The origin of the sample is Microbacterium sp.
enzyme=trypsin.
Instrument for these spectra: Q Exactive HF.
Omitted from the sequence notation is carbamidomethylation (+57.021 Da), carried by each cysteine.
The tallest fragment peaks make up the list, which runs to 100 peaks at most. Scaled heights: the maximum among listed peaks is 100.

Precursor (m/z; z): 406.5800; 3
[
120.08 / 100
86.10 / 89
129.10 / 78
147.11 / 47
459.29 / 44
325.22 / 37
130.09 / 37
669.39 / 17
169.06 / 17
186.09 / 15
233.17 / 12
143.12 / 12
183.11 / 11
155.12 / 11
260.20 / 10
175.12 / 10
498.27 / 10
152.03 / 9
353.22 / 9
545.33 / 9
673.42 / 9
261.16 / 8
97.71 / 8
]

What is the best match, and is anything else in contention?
{"GQIFVKGEVIK": "99%"}

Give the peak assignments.
imm L/I 86.10 | imm F 120.08 | y1-H2O 129.10 | y1-NH3 130.09 | y1 147.11 | b2-NH3 169.06 | b2 186.09 | int. IF-CO 233.17 | y2 260.20 | int. IF 261.16 | y5 545.33 | y6 673.42

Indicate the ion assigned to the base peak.
Peak m/z 120.08 -> imm F: the immonium ion of phenylalanine.

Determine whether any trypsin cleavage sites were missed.
1, located after K6.

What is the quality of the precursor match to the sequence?
Error +0.2 ppm vs. calculated m/z 406.5799.